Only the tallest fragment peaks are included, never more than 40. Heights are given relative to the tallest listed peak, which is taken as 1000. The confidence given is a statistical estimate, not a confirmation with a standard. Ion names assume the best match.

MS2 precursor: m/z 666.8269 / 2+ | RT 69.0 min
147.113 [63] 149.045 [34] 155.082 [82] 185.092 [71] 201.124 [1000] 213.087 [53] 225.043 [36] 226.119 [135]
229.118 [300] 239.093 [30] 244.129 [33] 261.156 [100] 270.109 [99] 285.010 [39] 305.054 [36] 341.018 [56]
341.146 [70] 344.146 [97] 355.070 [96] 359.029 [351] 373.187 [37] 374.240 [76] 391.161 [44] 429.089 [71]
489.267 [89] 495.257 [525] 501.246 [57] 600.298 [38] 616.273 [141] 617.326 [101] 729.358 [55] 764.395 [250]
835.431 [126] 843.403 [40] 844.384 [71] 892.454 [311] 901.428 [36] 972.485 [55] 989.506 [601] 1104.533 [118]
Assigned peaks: y1 at 147.113; PG internal at 155.082; DP-CO internal at 185.092; a2 at 201.124; DP internal at 213.087; PGA internal at 226.119; b2 at 229.118; y2-NH3 at 244.129; y2 at 261.156; DPG internal at 270.109; DPGA internal at 341.146; b3 at 344.146; PGAF internal at 373.187; y3 at 374.240; FQD internal at 391.161; y4 at 489.267; y9^2+ at 495.257; PGAFQ internal at 501.246; y5-NH3 at 600.298; PGAFQD internal at 616.273; y5 at 617.326; y6 at 764.395; y7 at 835.431; b8 at 844.384; y8 at 892.454; y9-NH3 at 972.485; y9 at 989.506; y10 at 1104.533
Sequences that fit:
1. DIDPGAFQDLNK (prob. 99%)
Monoisotopic mass: 1331.6357 Da | Cleavages seen: 10 of 11 | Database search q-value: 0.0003 | Protein match: SLIT and NTRK-like protein 1 (Slitrk1, Q810C1) | Location: 144-155 | Species: Mus musculus | Order not fixed by the main ion series: D1-I2

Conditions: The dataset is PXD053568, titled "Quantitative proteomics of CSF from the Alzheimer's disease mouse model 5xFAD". Sampled organism(s): Mus musculus. Conditions of this sample: material: cerebrospinal fluid. Digestion of the proteins employed trypsin. How were the spectra acquired? On Q Exactive HF, using HCD.